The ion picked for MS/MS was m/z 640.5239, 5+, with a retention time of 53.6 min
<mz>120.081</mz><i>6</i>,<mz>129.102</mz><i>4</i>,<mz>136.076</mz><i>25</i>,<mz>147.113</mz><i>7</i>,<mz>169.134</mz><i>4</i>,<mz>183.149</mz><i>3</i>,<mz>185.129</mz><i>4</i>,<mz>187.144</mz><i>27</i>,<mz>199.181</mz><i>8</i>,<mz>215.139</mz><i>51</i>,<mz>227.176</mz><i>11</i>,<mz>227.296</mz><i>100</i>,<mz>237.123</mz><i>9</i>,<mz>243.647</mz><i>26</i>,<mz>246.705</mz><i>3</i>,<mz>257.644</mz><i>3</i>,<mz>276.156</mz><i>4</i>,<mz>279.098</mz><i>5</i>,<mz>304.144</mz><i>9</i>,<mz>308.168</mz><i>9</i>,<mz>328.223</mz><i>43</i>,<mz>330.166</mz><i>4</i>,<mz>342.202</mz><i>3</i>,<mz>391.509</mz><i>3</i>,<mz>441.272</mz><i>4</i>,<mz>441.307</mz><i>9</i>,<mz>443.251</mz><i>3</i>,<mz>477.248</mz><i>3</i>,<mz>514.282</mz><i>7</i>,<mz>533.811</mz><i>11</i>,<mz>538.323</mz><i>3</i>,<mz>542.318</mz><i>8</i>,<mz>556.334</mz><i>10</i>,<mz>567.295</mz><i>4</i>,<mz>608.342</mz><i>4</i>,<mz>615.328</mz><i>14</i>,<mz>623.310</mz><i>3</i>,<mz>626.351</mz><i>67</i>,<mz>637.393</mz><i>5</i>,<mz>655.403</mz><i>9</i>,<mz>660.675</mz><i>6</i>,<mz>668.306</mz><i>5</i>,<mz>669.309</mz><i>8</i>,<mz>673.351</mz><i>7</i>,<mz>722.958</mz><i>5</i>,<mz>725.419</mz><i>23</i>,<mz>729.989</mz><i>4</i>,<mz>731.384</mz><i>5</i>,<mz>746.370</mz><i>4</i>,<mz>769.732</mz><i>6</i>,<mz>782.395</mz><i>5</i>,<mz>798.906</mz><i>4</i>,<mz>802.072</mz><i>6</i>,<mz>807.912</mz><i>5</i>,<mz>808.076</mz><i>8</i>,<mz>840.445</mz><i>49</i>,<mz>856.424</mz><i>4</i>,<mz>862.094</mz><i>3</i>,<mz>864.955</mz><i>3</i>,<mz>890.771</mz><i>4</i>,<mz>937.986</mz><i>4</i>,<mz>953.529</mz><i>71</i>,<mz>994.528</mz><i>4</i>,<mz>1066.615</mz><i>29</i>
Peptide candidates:
1) RM(+15.99)PITYDNGFLFIHTDKPVYTPDQSVK	good
Mods: oxidation on M2; Molecular formula: C146H220N36O43S; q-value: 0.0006; Taxon: Homo sapiens; Residues the ladder does not order: R1-M2, P3-I4, Y6-N8, G9-F10, F12-I13, H14-K17, P18-T21, P22-V26
Interpreted peaks:
120.081 → imm(F)
129.102 → y1-H2O+
136.076 → imm(Y)
147.113 → y1+
257.644 → b4++
304.144 → b2+
308.168 → b5++
514.282 → b4+
567.295 → y10++
615.328 → b5+
673.351 → y6+
731.384 → y19+++
798.906 → y14-H2O++
807.912 → y14++
862.094 → y22+++
937.986 → y16++
994.528 → y17++
Probably mixed in: TLILDVPPGVEK (2+), giving b2+ 215.139, y2+ 276.156, b3+ 328.223, b4+ 441.307, b5+ 556.334, y6+ 626.351, b6+ 655.403, y7+ 725.419, y8+ 840.445, y9+ 953.529, y10+ 1066.615

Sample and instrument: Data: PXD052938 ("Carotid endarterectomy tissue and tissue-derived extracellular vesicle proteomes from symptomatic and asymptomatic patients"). The sample under study is from Homo sapiens. Proteins were subjected to digestion with trypsin. The peptide ions were fragmented by HCD; the mass spectrometer was Orbitrap Exploris 480.